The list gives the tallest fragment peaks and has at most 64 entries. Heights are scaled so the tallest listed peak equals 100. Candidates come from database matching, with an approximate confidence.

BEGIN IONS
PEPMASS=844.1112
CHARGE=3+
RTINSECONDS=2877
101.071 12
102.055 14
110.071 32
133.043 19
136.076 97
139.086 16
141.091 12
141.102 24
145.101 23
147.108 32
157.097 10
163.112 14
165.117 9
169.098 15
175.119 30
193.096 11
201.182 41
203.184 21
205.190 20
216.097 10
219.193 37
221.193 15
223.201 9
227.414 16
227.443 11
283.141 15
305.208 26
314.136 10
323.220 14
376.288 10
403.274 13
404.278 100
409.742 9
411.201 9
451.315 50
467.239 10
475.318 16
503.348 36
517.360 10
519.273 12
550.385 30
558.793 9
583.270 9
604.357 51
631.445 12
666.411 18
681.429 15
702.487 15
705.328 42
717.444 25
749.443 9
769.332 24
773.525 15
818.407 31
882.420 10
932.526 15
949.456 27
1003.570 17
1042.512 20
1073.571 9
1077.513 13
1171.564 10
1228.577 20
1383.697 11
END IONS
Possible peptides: {"[+304.2054]-VAEITNAC[+57.0215]FEPANQMVK[+304.2054]": "99%"}
Modifications: an iTRAQ 8-plex tag on the N-terminus, carbamidomethylation on C8 and an iTRAQ 8-plex tag on K17; Chemical formula: C96[13C]14H180N28[15N]2O33S2; Monoisotopic mass: 2529.3181 Da; Share of listed intensity explained: 29%; Backbone bonds with an ion: 9 of 16; Peptide ends: one end was not made by the enzyme; Order not fixed by the main ion series: T5-N6, C8-Q14
Assignments:
101.07  immonium Q
102.06  immonium E
133.04  immonium C(cam)
283.14  int(PAN)
376.29  a1
404.28  b1
451.32  y1
475.32  b2
550.39  y2
604.36  b3
681.43  y3
717.44  b4
932.53  b6
1003.57  b7

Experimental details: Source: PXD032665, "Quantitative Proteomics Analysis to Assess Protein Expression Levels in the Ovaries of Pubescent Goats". Organism(s): Capra hircus. Sample details: strain: Anhui white goat; material: ovary; itraq mix: prepubertal and pubertal ovaries. Cleaved with trypsin. Measured on Q Exactive HF.